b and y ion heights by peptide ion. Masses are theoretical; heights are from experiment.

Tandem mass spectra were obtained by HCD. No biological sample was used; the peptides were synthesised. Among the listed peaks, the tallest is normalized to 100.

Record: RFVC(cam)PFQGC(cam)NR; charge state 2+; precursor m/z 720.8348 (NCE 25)
175.119 54 y1
403.245 42 b3
496.742 18 b8++
506.214 20 y4
563.276 73 b4
642.784 19 y10++
807.397 28 b6
878.394 59 y7
935.456 47 b7
992.477 16 b8
1038.424 22 y8
1137.493 24 y9
1152.508 21 b9
1266.551 40 b10
1284.561 100 y10

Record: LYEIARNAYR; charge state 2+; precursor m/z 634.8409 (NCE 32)
175.119 100 y1
277.155 67 b2
338.182 9 y2
340.185 4 y5++
375.704 3 y6++
406.197 48 b3
409.219 10 y3
430.735 2 b7++
432.246 69 y7++
466.253 5 b8++
496.767 13 y8++
519.281 5 b4
523.262 22 y4
578.299 16 y9++
590.318 2 b5
679.363 2 y5
746.420 10 b6
750.401 3 y6
860.462 9 b7
931.500 17 b8
992.527 5 y8
1094.563 43 b9

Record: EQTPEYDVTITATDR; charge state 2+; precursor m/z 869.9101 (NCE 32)
175.119 86 y1
258.108 88 b2
290.146 15 y2
359.156 31 b3
391.194 18 y3
462.231 34 y4
563.278 85 y5
676.362 48 y6
690.836 24 y12++
741.360 9 y13++
777.410 100 y7
876.479 75 y8
991.505 79 y9
1154.569 70 y10
1283.611 19 y11
1380.664 79 y12
1481.712 7 y13

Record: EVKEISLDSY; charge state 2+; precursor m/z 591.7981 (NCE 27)
182.081 100 y1
229.118 14 b2
269.113 100 y2
357.213 4 b3
384.140 15 y3
457.745 4 b8++
486.256 15 b4
497.224 3 y4
501.261 4 b9++
584.256 9 y5
599.340 24 b5
686.372 25 b6
697.340 2 y6
799.456 12 b7
826.383 1 y7
914.483 46 b8
954.478 21 y8
1001.515 18 b9
1053.546 1 y9